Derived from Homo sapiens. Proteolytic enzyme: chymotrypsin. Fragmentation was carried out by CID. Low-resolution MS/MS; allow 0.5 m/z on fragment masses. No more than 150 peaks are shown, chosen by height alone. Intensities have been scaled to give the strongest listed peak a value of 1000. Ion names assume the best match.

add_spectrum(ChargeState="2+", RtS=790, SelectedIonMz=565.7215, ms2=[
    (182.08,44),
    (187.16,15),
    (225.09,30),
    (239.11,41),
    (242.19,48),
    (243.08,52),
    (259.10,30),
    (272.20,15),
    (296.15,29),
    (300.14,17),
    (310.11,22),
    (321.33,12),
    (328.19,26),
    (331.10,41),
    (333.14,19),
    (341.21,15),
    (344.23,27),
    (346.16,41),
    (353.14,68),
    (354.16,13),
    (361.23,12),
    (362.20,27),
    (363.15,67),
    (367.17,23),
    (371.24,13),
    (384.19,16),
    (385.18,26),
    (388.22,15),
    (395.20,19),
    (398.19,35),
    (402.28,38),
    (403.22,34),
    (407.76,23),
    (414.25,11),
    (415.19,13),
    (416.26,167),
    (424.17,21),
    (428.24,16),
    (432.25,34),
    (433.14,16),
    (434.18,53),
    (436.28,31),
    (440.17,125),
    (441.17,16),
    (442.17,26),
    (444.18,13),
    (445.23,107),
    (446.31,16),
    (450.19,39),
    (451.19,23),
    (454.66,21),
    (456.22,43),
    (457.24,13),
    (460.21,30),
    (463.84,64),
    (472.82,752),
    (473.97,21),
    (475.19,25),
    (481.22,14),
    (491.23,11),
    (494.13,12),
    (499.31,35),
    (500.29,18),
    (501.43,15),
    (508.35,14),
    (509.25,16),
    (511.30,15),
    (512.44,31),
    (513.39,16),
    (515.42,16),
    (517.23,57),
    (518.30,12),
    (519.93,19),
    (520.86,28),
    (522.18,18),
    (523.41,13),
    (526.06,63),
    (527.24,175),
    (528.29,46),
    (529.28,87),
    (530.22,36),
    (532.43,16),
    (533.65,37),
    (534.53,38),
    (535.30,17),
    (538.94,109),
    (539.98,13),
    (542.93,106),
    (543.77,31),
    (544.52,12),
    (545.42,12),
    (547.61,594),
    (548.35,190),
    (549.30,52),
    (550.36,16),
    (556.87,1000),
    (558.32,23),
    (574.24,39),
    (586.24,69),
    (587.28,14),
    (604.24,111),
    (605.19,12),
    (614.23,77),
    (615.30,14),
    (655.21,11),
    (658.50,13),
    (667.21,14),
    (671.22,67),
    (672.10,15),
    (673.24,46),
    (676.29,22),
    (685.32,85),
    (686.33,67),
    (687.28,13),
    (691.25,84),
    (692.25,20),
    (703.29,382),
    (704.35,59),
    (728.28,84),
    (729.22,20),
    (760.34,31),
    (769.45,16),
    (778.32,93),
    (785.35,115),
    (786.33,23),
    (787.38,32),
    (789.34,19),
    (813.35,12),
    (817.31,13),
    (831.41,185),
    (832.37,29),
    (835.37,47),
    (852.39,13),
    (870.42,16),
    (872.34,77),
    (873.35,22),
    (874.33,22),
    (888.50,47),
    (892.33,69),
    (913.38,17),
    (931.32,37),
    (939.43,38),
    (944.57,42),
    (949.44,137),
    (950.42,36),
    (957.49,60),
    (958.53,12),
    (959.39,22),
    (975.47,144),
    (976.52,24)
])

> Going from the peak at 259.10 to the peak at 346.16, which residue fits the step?
They sit 87.06 apart, and that matches serine (S) (residue mass 87.03).

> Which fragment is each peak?
182.08 -> y1 | 239.11 -> y2 | 259.10 -> b4 | 296.15 -> y3 | 328.19 -> b5-H2O | 346.16 -> b5 | 353.14 -> y4 | 354.16 -> y4 13C | 385.18 -> b6-H2O | 440.17 -> y5 | 441.17 -> y5 13C | 442.17 -> b7-H2O | 460.21 -> b7 | 517.23 -> b8 | 518.30 -> b8 13C | 527.24 -> y6 | 528.29 -> y6 13C | 556.87 -> prec-H2O^2 | 586.24 -> b9-H2O | 587.28 -> b9-H2O 13C | 604.24 -> b9 | 605.19 -> b9 13C | 614.23 -> y7 | 615.30 -> y7 13C | 671.22 -> y8 | 672.10 -> y8 13C | 673.24 -> b10-H2O | 691.25 -> b10 | 692.25 -> b10 13C | 728.28 -> y9 | 729.22 -> y9 13C | 760.34 -> b11-H2O | 778.32 -> b11 | 785.35 -> y10 | 786.33 -> y10 13C | 835.37 -> b12 | 872.34 -> y11 | 873.35 -> y11 13C | 874.33 -> b13-H2O | 892.33 -> b13 | 931.32 -> b14-H2O | 949.44 -> b14 | 950.42 -> b14 13C | 959.39 -> y12

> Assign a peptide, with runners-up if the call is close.
* GGGSSGGGSSSGGGY, probability 99%

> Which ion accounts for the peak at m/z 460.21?
m/z 460.21 is b7: the first 7 residues (GGGSSGG), charge 1+.

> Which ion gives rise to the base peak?
It is prec-H2O^2 at m/z 556.87: the whole peptide after loss of water.

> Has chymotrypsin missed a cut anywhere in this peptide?
No.